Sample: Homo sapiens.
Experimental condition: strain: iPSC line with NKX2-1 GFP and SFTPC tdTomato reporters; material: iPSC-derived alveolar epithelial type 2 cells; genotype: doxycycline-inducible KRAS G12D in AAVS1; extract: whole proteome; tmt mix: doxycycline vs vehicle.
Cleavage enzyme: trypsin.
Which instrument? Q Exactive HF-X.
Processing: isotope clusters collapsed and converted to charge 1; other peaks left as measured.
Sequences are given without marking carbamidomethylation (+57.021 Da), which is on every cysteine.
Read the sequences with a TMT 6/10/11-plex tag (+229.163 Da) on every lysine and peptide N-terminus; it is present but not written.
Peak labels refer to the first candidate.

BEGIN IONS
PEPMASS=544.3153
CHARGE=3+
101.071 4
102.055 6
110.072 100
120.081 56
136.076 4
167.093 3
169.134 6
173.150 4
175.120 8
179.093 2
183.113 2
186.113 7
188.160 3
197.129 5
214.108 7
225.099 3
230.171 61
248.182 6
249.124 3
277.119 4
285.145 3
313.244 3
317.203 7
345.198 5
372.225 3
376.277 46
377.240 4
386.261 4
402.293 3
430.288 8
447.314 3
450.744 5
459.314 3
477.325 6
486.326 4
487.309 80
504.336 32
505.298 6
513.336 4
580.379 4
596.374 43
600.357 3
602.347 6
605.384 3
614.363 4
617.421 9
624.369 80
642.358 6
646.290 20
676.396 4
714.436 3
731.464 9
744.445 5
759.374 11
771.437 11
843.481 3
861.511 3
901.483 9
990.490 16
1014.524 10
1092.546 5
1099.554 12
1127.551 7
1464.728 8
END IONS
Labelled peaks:
* 376.277 = y1 +K
* 504.336 = y2 +Q
* 617.421 = y3 +L
* 731.464 = y4 +N
* 317.203 = b1 +S
* 430.288 = b2 +L
* 487.309 = b3 +G
* 624.369 = b4 +H
* 771.437 = b5 +F
* 450.744 = b6^2 +E
* 1014.524 = b7 +N
* 486.326 = y2-18
* 714.436 = y4-17
* 843.481 = y5-17
* 402.293 = a2
* 459.314 = a3
* 596.374 = a4
* 249.124 = internal-FE-28
* 277.119 = internal-FE
* 101.071 = Q immonium
* 102.055 = E immonium
* 110.072 = H immonium
* 120.081 = F immonium
* 230.171 = whole tag
Best candidate: SLGHFENLQK [99%]
Formula: C68[13C]8H121N17[15N]2O20 | Monoisotopic mass: 1629.9244 Da | Mass error: -0.2 ppm | Backbone bonds with an ion: 9 of 9 | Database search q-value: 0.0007 | From protein: Cip1-interacting zinc finger protein (CIZ1, Q9ULV3) | Protein positions: 821-830 | Organism: Homo sapiens | Observed mass: 1629.924 Da